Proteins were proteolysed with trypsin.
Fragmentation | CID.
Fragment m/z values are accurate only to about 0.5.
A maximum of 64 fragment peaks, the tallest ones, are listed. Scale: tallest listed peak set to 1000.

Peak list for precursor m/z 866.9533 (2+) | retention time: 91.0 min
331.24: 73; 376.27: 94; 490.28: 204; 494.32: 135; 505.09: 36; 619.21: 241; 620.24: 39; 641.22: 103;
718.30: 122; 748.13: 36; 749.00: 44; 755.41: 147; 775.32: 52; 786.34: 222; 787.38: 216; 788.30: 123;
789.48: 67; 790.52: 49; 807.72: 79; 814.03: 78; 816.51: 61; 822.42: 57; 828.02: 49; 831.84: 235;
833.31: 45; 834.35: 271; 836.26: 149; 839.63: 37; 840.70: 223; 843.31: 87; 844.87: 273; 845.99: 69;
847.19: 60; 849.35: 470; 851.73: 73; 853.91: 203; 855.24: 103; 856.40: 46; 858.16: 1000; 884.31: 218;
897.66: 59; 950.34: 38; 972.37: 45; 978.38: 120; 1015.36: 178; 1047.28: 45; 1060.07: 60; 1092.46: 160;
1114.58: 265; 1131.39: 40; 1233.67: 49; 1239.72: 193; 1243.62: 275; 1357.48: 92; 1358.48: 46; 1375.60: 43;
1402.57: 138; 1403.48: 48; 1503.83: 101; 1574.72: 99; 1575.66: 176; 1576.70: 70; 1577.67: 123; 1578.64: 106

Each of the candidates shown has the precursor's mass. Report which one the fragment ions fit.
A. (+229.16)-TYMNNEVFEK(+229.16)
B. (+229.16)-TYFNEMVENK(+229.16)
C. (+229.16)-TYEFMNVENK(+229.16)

Result: B, (+229.16)-TYFNEMVENK(+229.16).

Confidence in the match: very strong
Peaks accounted for: y_1 +K(+229.16) 376.27, y_2 +N 490.28, y_3 +E 619.21, y_4 +V 718.30, y_5 +M 849.35, y_6 +E 978.38, y_7 +N 1092.46, y_8 +F 1239.72, y_9 +Y 1402.57, b_1 +(+229.16)-T 331.24, b_2 +Y 494.32, b_3 +F 641.22, b_4 +N 755.41, b_5 +E 884.31, b_6 +M 1015.36, b_7 +V 1114.58, b_8 +E 1243.62, b_9 +N 1357.48, precursor-H2O 2+ 858.16, b_9 isotope 1358.48, y_9 isotope 1403.48